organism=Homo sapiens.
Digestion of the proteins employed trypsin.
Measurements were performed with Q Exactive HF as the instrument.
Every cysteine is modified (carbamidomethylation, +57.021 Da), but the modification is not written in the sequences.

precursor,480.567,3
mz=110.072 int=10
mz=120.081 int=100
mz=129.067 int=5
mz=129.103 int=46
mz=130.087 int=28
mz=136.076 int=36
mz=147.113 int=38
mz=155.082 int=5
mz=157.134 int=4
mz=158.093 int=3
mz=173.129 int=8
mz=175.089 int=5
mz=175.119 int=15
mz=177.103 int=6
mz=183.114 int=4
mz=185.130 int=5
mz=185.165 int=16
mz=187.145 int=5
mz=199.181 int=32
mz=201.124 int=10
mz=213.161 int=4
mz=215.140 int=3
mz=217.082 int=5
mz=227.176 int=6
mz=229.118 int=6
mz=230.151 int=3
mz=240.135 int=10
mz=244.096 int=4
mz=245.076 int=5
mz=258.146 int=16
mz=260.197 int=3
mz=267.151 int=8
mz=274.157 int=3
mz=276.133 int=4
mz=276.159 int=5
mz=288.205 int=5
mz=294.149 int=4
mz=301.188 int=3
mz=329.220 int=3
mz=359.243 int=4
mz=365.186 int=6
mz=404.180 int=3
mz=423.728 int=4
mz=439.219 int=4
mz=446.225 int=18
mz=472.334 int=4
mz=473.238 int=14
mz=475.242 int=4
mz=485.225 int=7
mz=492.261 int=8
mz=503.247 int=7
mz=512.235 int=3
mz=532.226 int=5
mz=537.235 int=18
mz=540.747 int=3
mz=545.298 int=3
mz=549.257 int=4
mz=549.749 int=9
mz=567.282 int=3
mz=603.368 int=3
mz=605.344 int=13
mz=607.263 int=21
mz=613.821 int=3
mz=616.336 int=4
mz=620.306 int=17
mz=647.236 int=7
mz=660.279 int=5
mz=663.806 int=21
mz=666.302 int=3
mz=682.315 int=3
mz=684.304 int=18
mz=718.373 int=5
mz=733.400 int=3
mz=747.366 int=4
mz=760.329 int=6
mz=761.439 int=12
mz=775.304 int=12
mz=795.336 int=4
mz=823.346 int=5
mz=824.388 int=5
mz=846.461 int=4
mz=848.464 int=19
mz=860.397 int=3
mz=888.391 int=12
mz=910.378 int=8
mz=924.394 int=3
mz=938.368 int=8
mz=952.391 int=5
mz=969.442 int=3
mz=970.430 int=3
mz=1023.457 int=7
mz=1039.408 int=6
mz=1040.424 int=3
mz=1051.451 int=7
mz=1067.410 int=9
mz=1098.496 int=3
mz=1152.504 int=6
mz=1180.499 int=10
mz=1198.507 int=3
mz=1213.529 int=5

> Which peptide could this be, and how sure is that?
1) ILN(deam)EMRDQYEK [almost certain]

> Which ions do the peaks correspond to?
147.113 y(1); 276.159 y(2); 439.219 y(3); 567.282 y(4); 682.315 y(5); 969.442 y(7); 485.225 y(7)++; 1098.496 y(8); 549.749 y(8)++; 1213.529 y(9); 607.263 y(9)++; 663.806 y(10)++; 227.176 b(2); 129.103 y(1)-H2O; 130.087 y(1)-NH3; 258.146 y(2)-H2O; 549.257 y(4)-H2O; 540.747 y(8)-H2O++; 199.181 a(2); 136.076 imm. Y

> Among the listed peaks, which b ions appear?
b2.

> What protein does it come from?
Keratin, type I cytoskeletal 14 (KRT14, P02533), residues 283 to 293; the same sequence is also encoded elsewhere (other genes: 1).

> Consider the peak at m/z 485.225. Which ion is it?
m/z 485.225 = y(7)++; the last 7 residues (MRDQYEK), charge 2+.